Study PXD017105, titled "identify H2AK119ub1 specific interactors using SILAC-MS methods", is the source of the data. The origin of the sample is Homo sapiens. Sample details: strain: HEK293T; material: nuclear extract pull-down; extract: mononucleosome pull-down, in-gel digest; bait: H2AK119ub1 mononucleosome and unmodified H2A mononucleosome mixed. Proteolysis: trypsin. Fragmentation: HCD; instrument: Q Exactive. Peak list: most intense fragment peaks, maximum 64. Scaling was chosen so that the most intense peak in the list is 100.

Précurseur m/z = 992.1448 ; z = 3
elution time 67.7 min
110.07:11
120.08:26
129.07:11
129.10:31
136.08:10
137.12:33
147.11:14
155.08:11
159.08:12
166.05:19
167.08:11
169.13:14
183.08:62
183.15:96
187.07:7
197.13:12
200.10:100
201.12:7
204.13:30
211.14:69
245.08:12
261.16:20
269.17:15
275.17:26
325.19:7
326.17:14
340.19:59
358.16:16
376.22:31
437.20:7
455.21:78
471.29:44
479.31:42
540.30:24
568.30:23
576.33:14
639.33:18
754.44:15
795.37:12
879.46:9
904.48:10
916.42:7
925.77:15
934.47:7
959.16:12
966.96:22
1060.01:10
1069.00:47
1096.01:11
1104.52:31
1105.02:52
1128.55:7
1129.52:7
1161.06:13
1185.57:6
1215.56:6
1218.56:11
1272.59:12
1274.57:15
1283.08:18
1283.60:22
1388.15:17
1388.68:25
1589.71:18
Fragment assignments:
147.11: y1 +K
204.13: y2 +G
275.17: y3 +A
376.22: y4 +T
576.33: y6 +SL
934.47: y9 +TQE
1128.55: y10 +H[+57.0215]
1185.57: y11 +G
1589.71: y15
795.37: y15^2+
916.42: y17^2+ +EL
966.96: y18^2+ +T
1069.00: y20^2+ +GF
1104.52: y21^2+ +A
1161.06: y22^2+ +L
1218.56: y23^2+ +D
1283.08: y24^2+ +E
1388.15: y26^2+ +PL
925.77: y26^3+
200.10: b2 +AQ
1272.59: b12
129.10: y1-H2O
471.29: y5-H2O
1060.01: y20-H2O^2+
1096.01: y21-NH3^2+
1274.57: y24-NH3^2+
183.08: b2-NH3
129.07: internal AG
183.15: internal PL-CO
201.12: internal LS
211.14: internal PL
245.08: internal ED
340.19: internal PLE
358.16: internal LED
455.21: internal PLED
639.33: internal PLEDLA
110.07: immonium H
120.08: immonium F
1105.02: y21^2+ isotope
Sequences that fit: {"AQPLEDLAGFTELSETSGH[+57.0215]TQESLTAGK": "moderate", "AQPLEDLAGFTELSETSGHTQE[+57.0215]SLTAGK": "very low"}
The doubt is over which residue is modified.
Source protein: Proliferation marker protein Ki-67 (MKI67, P46013) | Position in protein: 2673-2700 | Measured neutral mass: 2973.413 Da